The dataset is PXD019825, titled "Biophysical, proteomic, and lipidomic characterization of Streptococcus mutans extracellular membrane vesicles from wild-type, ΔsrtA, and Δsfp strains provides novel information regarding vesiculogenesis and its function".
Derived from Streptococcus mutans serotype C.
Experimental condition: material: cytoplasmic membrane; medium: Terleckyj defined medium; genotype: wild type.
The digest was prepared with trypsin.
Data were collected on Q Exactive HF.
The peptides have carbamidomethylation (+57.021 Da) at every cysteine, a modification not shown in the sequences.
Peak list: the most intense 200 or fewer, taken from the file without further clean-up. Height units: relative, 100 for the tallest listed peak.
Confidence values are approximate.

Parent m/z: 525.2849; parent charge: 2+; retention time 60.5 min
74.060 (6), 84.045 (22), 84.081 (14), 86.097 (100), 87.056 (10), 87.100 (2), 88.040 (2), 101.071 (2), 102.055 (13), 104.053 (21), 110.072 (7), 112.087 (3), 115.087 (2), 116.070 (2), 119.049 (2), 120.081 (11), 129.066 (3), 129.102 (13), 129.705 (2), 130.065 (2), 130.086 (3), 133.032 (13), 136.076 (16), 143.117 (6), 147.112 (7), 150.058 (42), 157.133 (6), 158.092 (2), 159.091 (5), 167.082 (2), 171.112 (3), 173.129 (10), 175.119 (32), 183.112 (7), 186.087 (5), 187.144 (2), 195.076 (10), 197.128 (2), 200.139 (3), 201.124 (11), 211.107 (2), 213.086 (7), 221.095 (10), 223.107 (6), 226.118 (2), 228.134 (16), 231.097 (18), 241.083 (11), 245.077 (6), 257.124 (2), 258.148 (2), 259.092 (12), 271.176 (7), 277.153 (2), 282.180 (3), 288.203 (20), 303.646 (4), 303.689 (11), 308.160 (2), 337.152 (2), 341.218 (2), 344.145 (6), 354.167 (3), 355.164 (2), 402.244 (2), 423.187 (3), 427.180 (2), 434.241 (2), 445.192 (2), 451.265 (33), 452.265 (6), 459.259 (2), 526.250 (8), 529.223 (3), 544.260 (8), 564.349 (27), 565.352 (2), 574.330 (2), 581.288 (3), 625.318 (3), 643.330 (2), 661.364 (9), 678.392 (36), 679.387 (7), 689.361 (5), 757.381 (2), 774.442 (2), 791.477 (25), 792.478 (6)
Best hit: EELNLYLR - high
Modified residues: none; Elemental formula: C47H76N12O15; Calculated mass: 1048.5553 Da; Error: -0.1 ppm; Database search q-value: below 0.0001; Measured neutral mass: 1048.555 Da; Order taken from the database: none
Annotation:
ion	m/z
y1	175.12
y2	288.20
y3	451.27
y4	564.35
y5	678.39
y6	791.48
b2	259.09
y1-17	158.09
y2-17	271.18
y3-17	434.24
y5-17	661.36
y6-17	774.44
b2-18	241.08
b3-18	354.17
b5-18	581.29
a1	102.06
a2	231.10
internal LN-28	200.14
internal LN	228.13
internal LY	277.15
internal LNL	341.22
immonium E-18	84.05
immonium L/I	86.10
immonium N	87.06
immonium R-17	112.09
immonium Y	136.08
immonium L/I isotope	87.10
y3 isotope	452.27
y4 isotope	565.35
y6 isotope	792.48